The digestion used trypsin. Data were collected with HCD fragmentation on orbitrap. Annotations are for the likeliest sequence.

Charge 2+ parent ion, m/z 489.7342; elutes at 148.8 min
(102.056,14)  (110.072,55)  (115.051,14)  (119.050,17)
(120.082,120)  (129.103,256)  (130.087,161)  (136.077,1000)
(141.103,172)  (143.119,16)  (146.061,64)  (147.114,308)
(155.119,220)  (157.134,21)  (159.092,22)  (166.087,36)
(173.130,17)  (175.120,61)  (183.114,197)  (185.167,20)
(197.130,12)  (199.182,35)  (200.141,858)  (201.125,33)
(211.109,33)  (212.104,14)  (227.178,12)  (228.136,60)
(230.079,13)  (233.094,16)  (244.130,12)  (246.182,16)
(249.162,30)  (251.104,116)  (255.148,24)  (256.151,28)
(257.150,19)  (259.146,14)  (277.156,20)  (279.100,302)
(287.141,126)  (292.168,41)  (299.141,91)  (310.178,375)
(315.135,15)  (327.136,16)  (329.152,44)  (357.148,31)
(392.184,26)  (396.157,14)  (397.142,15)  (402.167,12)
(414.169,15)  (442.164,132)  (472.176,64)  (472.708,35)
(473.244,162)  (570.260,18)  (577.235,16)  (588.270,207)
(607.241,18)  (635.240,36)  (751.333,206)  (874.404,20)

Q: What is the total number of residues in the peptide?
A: Its length is 7 residues.

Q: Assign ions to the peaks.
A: y1 +K = 147.11, y2 +Y = 310.18, y3 +Y = 473.24, y4 +D = 588.27, y5 +Y = 751.33, b2 +NI = 228.14, y1-H2O = 129.10, y1-NH3 = 130.09, y2-H2O = 292.17, y4-H2O = 570.26, b2-NH3 = 211.11, a2 = 200.14, int IY-CO = 249.16, int YD-CO = 251.10, int IY = 277.16, int YD = 279.10, int YY-CO = 299.14, int YY = 327.14, int IYD = 392.18, int YDY = 442.16, immonium Y = 136.08

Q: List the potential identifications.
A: NIYDYYK [0.99]

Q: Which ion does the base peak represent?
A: At m/z 136.077: immonium Y, corresponding to the immonium ion of tyrosine.

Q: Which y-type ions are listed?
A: y1, y2, y3, y4 and y5.